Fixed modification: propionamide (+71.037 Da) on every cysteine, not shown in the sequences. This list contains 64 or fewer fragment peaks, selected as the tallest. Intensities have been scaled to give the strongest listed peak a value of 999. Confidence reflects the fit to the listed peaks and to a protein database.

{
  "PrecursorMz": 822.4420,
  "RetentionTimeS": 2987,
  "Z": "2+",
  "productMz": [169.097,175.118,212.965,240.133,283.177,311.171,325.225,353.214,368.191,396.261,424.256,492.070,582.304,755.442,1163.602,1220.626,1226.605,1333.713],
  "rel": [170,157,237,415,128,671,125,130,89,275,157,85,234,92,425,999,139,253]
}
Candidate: APAAIGP(ox)YSQAVLVDR
Reliability: speculative, 35%
Also possible: none
Precursor neutral mass: 1642.869 Da
Interpreted peaks: y1 175.12; y10 1163.60; y10++ 582.30; y11 1220.63; y12 1333.71; b2 169.10; b3 240.13; b4 311.17; b5 424.26; a4 283.18; a5 396.26

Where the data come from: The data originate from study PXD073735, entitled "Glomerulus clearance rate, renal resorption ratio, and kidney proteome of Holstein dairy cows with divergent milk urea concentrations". Sample from Bos taurus. Sample conditions: strain: German Holstein; material: kidney cortex and medulla; medium: total mixed ration, 15% crude protein. enzyme=trypsin. Analysis was carried out on Q Exactive HF.